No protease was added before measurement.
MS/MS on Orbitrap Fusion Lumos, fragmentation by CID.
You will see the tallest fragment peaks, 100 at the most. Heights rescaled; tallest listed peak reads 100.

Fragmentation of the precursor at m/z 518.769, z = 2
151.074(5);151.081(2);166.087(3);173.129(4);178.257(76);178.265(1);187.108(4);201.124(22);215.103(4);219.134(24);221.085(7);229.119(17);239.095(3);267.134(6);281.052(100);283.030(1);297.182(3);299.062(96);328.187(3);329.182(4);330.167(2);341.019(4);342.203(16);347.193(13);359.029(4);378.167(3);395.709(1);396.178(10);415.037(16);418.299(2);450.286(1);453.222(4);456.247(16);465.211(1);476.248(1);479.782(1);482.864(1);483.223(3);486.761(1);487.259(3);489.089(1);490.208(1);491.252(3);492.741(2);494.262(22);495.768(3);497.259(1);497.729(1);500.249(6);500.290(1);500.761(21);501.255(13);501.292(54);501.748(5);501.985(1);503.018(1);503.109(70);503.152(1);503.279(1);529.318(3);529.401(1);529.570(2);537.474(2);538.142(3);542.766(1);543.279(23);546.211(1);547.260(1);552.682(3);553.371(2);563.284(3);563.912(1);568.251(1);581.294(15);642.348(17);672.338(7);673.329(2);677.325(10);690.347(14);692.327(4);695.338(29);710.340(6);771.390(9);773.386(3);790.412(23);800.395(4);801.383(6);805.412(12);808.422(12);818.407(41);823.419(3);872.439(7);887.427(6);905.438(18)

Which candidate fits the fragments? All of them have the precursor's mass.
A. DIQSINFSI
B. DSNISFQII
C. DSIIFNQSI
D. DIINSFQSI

Select D (DIINSFQSI). How many b and y ions match? 5 for A, 1 for B, 5 for C and 13 for D.

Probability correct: 0.99
Fragment matches:
201.124,a2+
219.134,y2+
229.119,b2+
329.182,y3-H2O+
330.167,y3-NH3+
342.203,b3+
347.193,y3+
456.247,b4+
476.248,y4-H2O+
494.262,y4+
543.279,b5+
563.284,y5-H2O+
581.294,y5+
672.338,b6-H2O+
677.325,y6-H2O+
690.347,b6+
695.338,y6+
790.412,y7-H2O+
800.395,b7-H2O+
801.383,b7-NH3+
808.422,y7+
818.407,b7+
887.427,b8-H2O+
905.438,b8+
Probable co-eluting peptide: DVISNIETF [z=2] - y1+ 166.087, b2+ 215.103, y2+ 267.134, b3+ 328.187, y3+ 396.178, b6+ 642.348, y6+ 710.340, b7+ 771.390, y7+ 823.419, b8+ 872.439